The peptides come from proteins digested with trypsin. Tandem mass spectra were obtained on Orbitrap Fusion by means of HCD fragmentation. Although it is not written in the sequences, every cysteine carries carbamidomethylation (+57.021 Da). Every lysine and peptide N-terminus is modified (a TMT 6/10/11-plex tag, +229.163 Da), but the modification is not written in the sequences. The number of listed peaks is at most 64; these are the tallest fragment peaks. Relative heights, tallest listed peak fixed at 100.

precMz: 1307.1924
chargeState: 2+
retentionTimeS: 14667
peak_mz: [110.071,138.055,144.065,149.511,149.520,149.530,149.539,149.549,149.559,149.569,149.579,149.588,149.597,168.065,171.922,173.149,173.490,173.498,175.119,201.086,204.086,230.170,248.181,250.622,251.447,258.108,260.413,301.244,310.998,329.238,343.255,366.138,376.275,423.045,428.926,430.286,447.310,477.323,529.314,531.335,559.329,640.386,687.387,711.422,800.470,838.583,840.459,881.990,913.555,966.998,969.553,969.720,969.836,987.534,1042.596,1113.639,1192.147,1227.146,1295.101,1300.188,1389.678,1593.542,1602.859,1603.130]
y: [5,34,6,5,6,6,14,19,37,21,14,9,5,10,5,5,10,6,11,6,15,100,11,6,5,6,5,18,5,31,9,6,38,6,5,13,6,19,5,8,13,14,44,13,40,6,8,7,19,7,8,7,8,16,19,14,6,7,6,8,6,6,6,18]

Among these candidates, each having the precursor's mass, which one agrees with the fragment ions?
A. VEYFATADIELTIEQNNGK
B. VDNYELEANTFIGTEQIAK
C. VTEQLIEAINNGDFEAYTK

C (VTEQLIEAINNGDFEAYTK).

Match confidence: confident
Fragment ions:
230.170  tag ion
687.387  b4
800.470  b5
376.275  y1
329.238  b1
913.555  b6
477.323  y2
1042.596  b7
301.244  a1
987.534  y6
640.386  y3
1113.639  b8
430.286  b2
711.422  y4
559.329  b3
531.335  a3
840.459  y5